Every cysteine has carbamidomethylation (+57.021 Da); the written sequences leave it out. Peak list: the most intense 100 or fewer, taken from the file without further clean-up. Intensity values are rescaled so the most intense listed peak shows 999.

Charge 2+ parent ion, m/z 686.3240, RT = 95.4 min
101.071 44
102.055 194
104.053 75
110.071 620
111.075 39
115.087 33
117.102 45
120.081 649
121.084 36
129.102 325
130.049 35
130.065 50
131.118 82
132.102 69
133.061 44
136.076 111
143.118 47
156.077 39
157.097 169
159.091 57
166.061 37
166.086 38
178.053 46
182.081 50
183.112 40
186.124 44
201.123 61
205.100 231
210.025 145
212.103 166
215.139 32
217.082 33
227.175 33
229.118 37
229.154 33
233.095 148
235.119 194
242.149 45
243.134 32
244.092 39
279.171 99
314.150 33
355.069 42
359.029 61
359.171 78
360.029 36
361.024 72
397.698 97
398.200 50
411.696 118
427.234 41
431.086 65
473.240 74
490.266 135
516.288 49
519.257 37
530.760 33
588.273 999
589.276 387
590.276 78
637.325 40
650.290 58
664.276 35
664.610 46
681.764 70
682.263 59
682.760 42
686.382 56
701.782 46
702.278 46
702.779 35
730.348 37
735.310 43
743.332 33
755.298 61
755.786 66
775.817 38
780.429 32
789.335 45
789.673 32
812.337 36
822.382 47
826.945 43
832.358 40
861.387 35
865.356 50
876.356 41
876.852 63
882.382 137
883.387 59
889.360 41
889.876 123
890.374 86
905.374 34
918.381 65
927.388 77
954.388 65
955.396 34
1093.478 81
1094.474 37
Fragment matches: imm(E) at 102.055, imm(M) at 104.053, imm(F) at 120.081, imm(F) M+1 at 121.084, y1 at 132.102, a2 at 205.100, b2 at 233.095, y2 at 279.171, int NFP at 359.171, y4-NH3 at 473.240, y4 at 490.266, int KENF at 519.257, y5 at 637.325, b6 at 735.310, b7-NH3 at 865.356, b7 at 882.382, b7 M+1 at 883.387, b9 at 1093.478, b9 M+1 at 1094.474
Proposed peptides:
#1 TMMKENFPNFL | 99%
PTMs: none; Elemental formula: C62H94N14O17S2; Precursor mass error: -2.1 ppm; Explained intensity: 25%; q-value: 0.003; Observed mass: 1370.633 Da; Order not fixed by the main ion series: T1-M2, M3-N6, P8-N9

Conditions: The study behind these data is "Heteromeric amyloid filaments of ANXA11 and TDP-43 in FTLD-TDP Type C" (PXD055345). This sample is of Homo sapiens origin. The sample: material: prefrontal cortex, sarkosyl-insoluble filament extract; clinical group: FTLD-TDP type C; extract: sarkosyl-insoluble, chymotrypsin digest; fraction: 1. Protease for the digest: chymotrypsin. Data were collected with HCD fragmentation on Q Exactive Plus.